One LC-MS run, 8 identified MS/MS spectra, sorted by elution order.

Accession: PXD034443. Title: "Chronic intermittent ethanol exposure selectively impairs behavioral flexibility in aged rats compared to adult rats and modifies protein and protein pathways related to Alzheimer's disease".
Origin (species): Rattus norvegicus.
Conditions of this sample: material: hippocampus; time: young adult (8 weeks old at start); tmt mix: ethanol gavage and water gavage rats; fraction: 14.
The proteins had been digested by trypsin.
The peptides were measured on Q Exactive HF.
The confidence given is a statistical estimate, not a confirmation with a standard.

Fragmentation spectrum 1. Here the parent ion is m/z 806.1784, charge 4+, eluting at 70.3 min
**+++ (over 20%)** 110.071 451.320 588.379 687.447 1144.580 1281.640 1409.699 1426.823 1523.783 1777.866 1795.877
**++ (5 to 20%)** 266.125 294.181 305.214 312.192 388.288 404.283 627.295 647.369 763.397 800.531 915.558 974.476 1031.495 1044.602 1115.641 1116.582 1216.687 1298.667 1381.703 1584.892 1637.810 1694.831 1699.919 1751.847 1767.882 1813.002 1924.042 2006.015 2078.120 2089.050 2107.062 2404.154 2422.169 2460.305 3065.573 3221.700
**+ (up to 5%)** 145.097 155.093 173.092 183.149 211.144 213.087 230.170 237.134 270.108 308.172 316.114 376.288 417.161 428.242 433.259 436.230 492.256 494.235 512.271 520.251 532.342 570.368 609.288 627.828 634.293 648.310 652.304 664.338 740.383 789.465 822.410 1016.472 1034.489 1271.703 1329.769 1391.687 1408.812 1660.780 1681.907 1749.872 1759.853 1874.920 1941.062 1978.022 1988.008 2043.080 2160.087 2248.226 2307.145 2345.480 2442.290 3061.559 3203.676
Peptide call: (+304.21)-VQDDPDGLHQLDGTPLTAEDIVHK(+304.21) (confident)
Labelled peaks:
110.07,Imm-H
145.10,internal TA-CO
173.09,internal TA
183.15,internal PL-CO
211.14,internal PL
213.09,internal DP
237.13,internal VH
266.13,internal HQ
270.11,internal PDG
294.18,internal TPL-H2O
305.21,tag ion
308.17,internal GLH
312.19,internal TPL
316.11,internal AED
376.29,a(1)+
404.28,b(1)+
417.16,internal TAED
436.23,internal GLHQ
451.32,y(1)+
494.24,internal HQLD
512.27,internal PLTAE
520.25,internal PDGLH
532.34,b(2)+
570.37,y(2)-H2O+
588.38,y(2)+
627.30,internal PLTAED
647.37,b(3)+
648.31,internal PDGLHQ
687.45,y(3)+
800.53,y(4)+
915.56,y(5)+
974.48,b(6)+
1031.50,b(7)+
1044.60,y(6)+
1115.64,y(7)+
1116.58,a(8)+
1144.58,b(8)+
1216.69,y(8)+
1281.64,b(9)+
1329.77,y(9)+
1381.70,a(10)+
1391.69,b(10)-H2O+
1408.81,y(10)-H2O+
1409.70,b(10)+
1426.82,y(10)+
1584.89,y(12)+
1637.81,b(12)+
1681.91,y(13)-H2O+
1694.83,b(13)+
1699.92,y(13)+
1767.88,a(14)+
1777.87,b(14)-H2O+
1795.88,b(14)+
1813.00,y(14)+
1874.92,b(15)-H2O+
1924.04,y(15)-NH3+
1941.06,y(15)+
1978.02,a(16)+
1988.01,b(16)-H2O+
2006.02,b(16)+
2078.12,y(16)+
2089.05,b(17)-H2O+
2107.06,b(17)+
2160.09,b(18)-H2O+
2248.23,y(18)+
2307.15,b(19)+
2404.15,b(20)-H2O+
2422.17,b(20)+
2442.29,y(20)-H2O+
2460.31,y(20)+
3221.70,precursor+

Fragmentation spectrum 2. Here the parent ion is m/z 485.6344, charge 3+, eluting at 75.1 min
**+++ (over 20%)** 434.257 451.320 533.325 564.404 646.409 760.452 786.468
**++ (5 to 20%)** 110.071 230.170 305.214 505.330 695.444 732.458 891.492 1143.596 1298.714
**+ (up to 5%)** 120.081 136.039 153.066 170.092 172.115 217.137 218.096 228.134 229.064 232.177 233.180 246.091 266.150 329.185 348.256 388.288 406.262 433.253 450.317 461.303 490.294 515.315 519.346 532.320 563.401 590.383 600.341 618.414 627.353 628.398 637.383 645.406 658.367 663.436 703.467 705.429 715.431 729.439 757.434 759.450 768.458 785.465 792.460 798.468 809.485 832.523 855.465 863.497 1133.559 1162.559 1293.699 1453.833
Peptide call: (+304.21)-EVLNMLK(+304.21) (confident)
Labelled peaks:
218.10,internal NM-CO
228.13,internal LN
246.09,internal NM
305.21,tag ion
406.26,a(1)+
434.26,b(1)+
451.32,y(1)+
505.33,a(2)+
515.32,b(2)-H2O+
533.33,b(2)+
564.40,y(2)+
618.41,a(3)+
628.40,b(3)-H2O+
646.41,b(3)+
695.44,y(3)+
732.46,a(4)+
760.45,b(4)+
792.46,y(4)-NH3+
809.49,y(4)+
863.50,a(5)+
891.49,b(5)+

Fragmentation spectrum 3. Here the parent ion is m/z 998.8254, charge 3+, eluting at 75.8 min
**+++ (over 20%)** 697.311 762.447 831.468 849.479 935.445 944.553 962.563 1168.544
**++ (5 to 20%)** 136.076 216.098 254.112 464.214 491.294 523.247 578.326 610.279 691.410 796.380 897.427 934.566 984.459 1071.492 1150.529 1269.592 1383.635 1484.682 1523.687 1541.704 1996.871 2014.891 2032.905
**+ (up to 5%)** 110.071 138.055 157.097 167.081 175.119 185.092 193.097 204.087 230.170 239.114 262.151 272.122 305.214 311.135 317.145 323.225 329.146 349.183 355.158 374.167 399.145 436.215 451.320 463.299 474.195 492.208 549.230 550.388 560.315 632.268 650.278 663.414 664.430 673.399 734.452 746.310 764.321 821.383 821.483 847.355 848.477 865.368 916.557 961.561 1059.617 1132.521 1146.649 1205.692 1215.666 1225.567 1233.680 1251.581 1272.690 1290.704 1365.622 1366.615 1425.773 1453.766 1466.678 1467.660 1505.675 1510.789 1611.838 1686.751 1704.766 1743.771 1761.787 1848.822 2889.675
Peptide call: (+304.21)-WSLASLPSSGYGTNTPSSTVSSSSSSR (confident)
Labelled peaks:
136.08,Imm-Y
157.10,internal PS-CO
167.08,internal PS-H2O
175.12,y(1)+
185.09,internal PS
216.10,internal TN
254.11,internal PSS-H2O
262.15,y(2)+
272.12,internal PSS
305.21,tag ion
317.15,internal TNT
329.15,internal PSSG
349.18,y(3)+
374.17,internal GTNT
436.22,y(4)+
463.30,a(1)+
491.29,b(1)+
492.21,internal PSSGY
523.25,y(5)+
549.23,internal PSSGYG
560.32,b(2)-H2O+
578.33,b(2)+
610.28,y(6)+
663.41,a(3)+
673.40,b(3)-H2O+
691.41,b(3)+
697.31,y(7)+
734.45,a(4)+
762.45,b(4)+
796.38,y(8)+
821.48,a(5)+
831.47,b(5)-H2O+
849.48,b(5)+
897.43,y(9)+
934.57,a(6)+
944.55,b(6)-H2O+
962.56,b(6)+
984.46,y(10)+
1059.62,b(7)+
1071.49,y(11)+
1146.65,b(8)+
1150.53,y(12)-H2O+
1168.54,y(12)+
1205.69,a(9)+
1215.67,b(9)-H2O+
1233.68,b(9)+
1251.58,y(13)-H2O+
1269.59,y(13)+
1272.69,b(10)-H2O+
1290.70,b(10)+
1365.62,y(14)-H2O+
1366.62,y(14)-NH3+
1383.64,y(14)+
1425.77,a(11)+
1453.77,b(11)+
1466.68,y(15)-H2O+
1467.66,y(15)-NH3+
1484.68,y(15)+
1510.79,b(12)+
1523.69,y(16)-H2O+
1541.70,y(16)+
1611.84,b(13)+
1686.75,y(17)-H2O+
1704.77,y(17)+
1743.77,y(18)-H2O+
1761.79,y(18)+
1848.82,y(19)+
2014.89,y(21)-H2O+
2032.91,y(21)+

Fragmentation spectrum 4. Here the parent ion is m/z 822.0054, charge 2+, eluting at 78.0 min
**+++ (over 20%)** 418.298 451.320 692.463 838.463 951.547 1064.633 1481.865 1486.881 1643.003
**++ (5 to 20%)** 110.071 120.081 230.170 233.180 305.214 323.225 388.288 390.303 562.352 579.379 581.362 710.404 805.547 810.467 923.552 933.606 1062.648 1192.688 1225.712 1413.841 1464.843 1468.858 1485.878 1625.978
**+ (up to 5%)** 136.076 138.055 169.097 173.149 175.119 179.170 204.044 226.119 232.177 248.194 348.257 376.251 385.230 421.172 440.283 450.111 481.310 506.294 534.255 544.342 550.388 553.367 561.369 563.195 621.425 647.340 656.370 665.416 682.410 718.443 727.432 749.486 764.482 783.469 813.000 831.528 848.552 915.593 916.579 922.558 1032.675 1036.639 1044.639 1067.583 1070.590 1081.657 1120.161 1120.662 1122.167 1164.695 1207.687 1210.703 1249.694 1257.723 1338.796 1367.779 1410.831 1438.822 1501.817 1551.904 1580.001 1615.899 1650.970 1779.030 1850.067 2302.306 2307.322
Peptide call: (+304.21)-LYEQLLQK(+304.21) (confident)
Labelled peaks:
136.08,Imm-Y
305.21,tag ion
390.30,a(1)+
418.30,b(1)+
421.17,internal YEQ
451.32,y(1)+
534.26,internal YEQL
553.37,a(2)+
561.37,y(2)-H2O+
562.35,y(2)-NH3+
579.38,y(2)+
581.36,b(2)+
682.41,a(3)+
692.46,y(3)+
710.40,b(3)+
805.55,y(4)+
810.47,a(4)+
813.00,precursor-H2O++
838.46,b(4)+
916.58,y(5)-NH3+
923.55,a(5)+
933.61,y(5)+
951.55,b(5)+
1036.64,a(6)+
1044.64,y(6)-H2O+
1062.65,y(6)+
1064.63,b(6)+
1164.70,a(7)+
1192.69,b(7)+
1225.71,y(7)+
1643.00,precursor+

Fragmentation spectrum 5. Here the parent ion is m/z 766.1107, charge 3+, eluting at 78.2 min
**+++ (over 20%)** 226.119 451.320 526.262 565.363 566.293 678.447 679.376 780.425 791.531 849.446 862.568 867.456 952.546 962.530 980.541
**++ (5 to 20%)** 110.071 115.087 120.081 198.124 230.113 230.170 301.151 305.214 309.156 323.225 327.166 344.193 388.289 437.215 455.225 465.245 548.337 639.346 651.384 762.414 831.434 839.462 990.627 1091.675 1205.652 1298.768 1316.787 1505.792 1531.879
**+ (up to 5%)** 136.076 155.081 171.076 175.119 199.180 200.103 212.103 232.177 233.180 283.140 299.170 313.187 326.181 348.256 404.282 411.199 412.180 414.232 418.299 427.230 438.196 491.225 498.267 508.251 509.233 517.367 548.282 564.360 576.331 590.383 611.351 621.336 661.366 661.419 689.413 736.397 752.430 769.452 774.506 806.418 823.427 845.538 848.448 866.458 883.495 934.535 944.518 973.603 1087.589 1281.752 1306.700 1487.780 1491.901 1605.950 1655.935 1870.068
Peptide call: (+304.21)-C(+57.02)TLTSIPQTQALLNK(+304.21) (confident)
Labelled peaks:
198.12,internal PQ-CO
200.10,internal QA
212.10,internal QT-H2O
226.12,internal PQ
230.11,internal QT
283.14,internal TQA-H2O
301.15,internal TQA
305.21,tag ion
309.16,internal PQT-H2O
313.19,internal QAL
327.17,internal PQT
414.23,internal TQAL
451.32,y(1)+
455.23,internal PQTQ
465.25,b(1)+
526.26,internal PQTQA
548.28,b(2)-H2O+
548.34,y(2)-NH3+
565.36,y(2)+
566.29,b(2)+
639.35,internal PQTQAL
651.38,a(3)+
661.37,b(3)-H2O+
661.42,y(3)-NH3+
678.45,y(3)+
679.38,b(3)+
752.43,a(4)+
762.41,b(4)-H2O+
774.51,y(4)-NH3+
780.43,b(4)+
791.53,y(4)+
839.46,a(5)+
845.54,y(5)-NH3+
849.45,b(5)-H2O+
862.57,y(5)+
867.46,b(5)+
952.55,a(6)+
962.53,b(6)-H2O+
973.60,y(6)-NH3+
980.54,b(6)+
990.63,y(6)+
1091.68,y(7)+
1205.65,b(8)+
1298.77,y(9)-H2O+
1306.70,b(9)+
1316.79,y(9)+
1487.78,b(11)-H2O+
1505.79,b(11)+

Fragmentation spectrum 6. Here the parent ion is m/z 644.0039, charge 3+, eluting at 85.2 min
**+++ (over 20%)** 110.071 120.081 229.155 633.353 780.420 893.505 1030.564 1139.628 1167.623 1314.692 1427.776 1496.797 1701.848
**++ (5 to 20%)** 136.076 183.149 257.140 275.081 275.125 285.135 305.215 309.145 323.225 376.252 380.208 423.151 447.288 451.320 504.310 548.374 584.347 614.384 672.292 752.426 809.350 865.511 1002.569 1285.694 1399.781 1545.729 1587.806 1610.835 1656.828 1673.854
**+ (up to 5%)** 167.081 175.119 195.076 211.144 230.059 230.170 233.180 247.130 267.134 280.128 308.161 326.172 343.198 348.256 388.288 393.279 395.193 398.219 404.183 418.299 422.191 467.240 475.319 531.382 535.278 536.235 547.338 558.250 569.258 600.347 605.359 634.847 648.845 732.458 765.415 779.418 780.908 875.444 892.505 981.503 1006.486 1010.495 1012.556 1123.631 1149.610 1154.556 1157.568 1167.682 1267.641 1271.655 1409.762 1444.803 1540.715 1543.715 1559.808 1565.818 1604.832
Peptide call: (+304.21)-AQEFIHHFLC(+57.02)NPL (confident)
Labelled peaks:
110.07,Imm-H
120.08,Imm-F
211.14,y(2)-H2O+
229.16,y(2)+
247.13,internal HH-CO
257.14,internal HF-CO
275.08,internal C(+57.02)N
275.13,internal HH
285.14,internal HF
305.22,tag ion
326.17,y(3)-NH3+
343.20,y(3)+
348.26,a(1)+
376.25,b(1)+
398.22,internal FIH
422.19,internal HHF
504.31,b(2)+
535.28,internal FIHH
558.25,internal HFLC(+57.02)
605.36,a(3)+
633.35,b(3)+
648.85,b(8)-H2O++
752.43,a(4)+
780.42,b(4)+
865.51,a(5)+
893.51,b(5)+
1002.57,a(6)+
1012.56,b(6)-H2O+
1030.56,b(6)+
1139.63,a(7)+
1149.61,b(7)-H2O+
1167.62,b(7)+
1314.69,b(8)+
1399.78,a(9)+
1409.76,b(9)-H2O+
1427.78,b(9)+
1559.81,a(10)+
1587.81,b(10)+
1673.85,a(11)+
1701.85,b(11)+

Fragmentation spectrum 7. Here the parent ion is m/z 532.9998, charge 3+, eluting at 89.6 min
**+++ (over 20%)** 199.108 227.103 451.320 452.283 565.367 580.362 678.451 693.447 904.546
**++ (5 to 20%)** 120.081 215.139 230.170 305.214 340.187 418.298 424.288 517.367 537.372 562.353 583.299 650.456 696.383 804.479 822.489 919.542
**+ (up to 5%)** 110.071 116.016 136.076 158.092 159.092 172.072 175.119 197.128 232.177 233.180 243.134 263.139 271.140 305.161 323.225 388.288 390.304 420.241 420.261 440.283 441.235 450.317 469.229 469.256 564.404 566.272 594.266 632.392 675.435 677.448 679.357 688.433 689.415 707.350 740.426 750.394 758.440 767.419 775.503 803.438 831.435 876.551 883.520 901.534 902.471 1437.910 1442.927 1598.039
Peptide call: (+304.21)-FLLPELEK(+304.21) (confident)
Labelled peaks:
120.08,Imm-F
199.11,internal PE-CO
215.14,internal EL-CO
227.10,internal PE
243.13,internal EL
305.21,tag ion
340.19,internal LPE
424.29,a(1)+
451.32,y(1)+
452.28,b(1)+
469.23,internal PELE
537.37,a(2)+
562.35,y(2)-H2O+
565.37,b(2)+
580.36,y(2)+
650.46,a(3)+
675.44,y(3)-H2O+
678.45,b(3)+
693.45,y(3)+
775.50,b(4)+
804.48,y(4)-H2O+
822.49,y(4)+
876.55,a(5)+
901.53,y(5)-H2O+
904.55,b(5)+
919.54,y(5)+

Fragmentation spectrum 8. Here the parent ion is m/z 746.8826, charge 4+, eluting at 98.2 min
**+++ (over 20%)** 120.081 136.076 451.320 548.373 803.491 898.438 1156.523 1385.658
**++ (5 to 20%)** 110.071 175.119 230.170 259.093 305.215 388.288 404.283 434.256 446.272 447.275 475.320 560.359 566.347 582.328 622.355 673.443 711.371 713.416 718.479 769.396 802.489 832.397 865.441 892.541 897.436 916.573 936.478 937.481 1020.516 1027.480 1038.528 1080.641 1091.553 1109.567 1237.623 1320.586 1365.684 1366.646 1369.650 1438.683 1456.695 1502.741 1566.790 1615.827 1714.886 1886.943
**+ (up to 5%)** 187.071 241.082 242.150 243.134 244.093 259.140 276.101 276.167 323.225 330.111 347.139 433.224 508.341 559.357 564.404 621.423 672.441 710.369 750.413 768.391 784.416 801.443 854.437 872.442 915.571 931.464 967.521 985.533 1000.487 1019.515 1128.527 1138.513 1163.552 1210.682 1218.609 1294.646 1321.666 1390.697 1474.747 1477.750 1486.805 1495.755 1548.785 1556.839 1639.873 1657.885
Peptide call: (+304.21)-GYC(+57.02)FVSYLAHLVGDQEQFDK(+304.21) (confident)
Labelled peaks:
110.07,Imm-H
120.08,Imm-F
136.08,Imm-Y
305.22,tag ion
451.32,y(1)+
566.35,y(2)+
713.42,y(3)+
832.40,b(4)+
931.46,b(5)+
1000.49,b(6)-H2O+
1163.55,b(7)-H2O+
1294.65,b(8)+
1365.68,b(9)+
1474.75,a(10)+
1502.74,b(10)+
1615.83,b(11)+
1714.89,b(12)+
1886.94,b(14)+